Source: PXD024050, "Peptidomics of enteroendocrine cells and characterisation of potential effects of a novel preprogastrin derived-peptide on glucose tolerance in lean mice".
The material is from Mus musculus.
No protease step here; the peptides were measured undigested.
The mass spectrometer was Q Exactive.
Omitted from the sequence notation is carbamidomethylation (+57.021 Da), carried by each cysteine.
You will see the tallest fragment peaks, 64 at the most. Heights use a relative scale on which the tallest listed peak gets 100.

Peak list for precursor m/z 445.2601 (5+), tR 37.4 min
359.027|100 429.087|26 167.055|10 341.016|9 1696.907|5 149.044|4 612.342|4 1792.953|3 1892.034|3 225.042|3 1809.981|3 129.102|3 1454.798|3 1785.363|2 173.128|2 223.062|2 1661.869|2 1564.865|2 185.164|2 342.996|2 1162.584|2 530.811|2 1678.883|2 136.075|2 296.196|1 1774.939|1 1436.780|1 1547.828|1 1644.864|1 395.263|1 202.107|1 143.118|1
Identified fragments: 1454.798 (y11); 1696.907 (y13); 1809.981 (y14); 129.102 (y1-H2O); 1436.780 (y11-H2O); 1564.865 (y12-H2O); 1678.883 (y13-H2O); 1792.953 (y14-NH3); 1892.034 (y15-NH3); 296.196 (b3-H2O); 395.263 (b4-H2O); 185.164 (a2); 136.075 (Imm-Y)
What it could be: {"VLTVINQTQKENLRKFYK": "60%"}